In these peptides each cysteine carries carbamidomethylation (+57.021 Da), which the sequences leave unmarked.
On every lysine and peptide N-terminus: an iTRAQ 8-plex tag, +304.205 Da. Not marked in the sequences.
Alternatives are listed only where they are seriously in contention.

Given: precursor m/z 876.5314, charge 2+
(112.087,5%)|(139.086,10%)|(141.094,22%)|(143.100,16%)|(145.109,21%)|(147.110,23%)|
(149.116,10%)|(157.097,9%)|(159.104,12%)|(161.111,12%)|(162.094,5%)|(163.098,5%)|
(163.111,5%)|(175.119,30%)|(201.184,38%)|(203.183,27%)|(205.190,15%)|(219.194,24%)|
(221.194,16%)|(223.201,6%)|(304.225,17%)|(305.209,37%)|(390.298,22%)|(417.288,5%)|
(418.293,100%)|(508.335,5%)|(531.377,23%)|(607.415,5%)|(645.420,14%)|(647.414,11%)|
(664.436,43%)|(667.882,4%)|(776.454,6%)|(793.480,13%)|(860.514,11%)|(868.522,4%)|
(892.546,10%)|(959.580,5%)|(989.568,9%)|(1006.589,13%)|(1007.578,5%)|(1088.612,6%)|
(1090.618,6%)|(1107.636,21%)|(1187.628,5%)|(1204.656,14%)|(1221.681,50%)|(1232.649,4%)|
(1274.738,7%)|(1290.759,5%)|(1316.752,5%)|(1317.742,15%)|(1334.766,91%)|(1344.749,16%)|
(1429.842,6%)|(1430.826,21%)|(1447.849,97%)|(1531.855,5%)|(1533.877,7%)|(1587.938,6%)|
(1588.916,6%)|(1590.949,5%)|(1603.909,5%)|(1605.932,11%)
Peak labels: 175.119 = y1+, 607.415 = y2+, 664.436 = y3+, 793.480 = y4+, 892.546 = y5+, 1006.589 = y6+, 1107.636 = y7+, 1221.681 = y8+, 1334.766 = y9+, 667.882 = y9++, 418.293 = b1+, 531.377 = b2+, 645.420 = b3+, 860.514 = b5+, 959.580 = b6+, 1088.612 = b7+, 647.414 = y3-NH3+, 776.454 = y4-NH3+, 989.568 = y6-NH3+, 1090.618 = y7-NH3+, 1204.656 = y8-NH3+, 1316.752 = y9-H2O+, 1317.742 = y9-NH3+, 390.298 = a1+, 112.087 = R-NH3 immonium, 305.209 = cleaved tag
Top hit: ILNTNVEGKR (confidence 0.99)
Modified residues: only the fixed ones | Elemental formula: C62[13C]14H134N22[15N]2O22 | Theoretical neutral mass: 1751.0515 Da | Error: -1.9 ppm | Share of listed intensity explained: 52% | Cleavages seen: 9 of 9 | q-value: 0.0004 | From protein: 40S ribosomal protein S18 (PHATRDRAFT_30486, B7GB86) | Position in protein: 17-26 | Organism: Phaeodactylum tricornutum | Neutral mass: 1751.048 Da

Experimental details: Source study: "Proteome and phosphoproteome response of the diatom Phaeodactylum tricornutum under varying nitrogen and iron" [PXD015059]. The sample is from Phaeodactylum tricornutum. Sample conditions: material: cells. Digest: trypsin. Instrument used: LTQ Orbitrap Velos.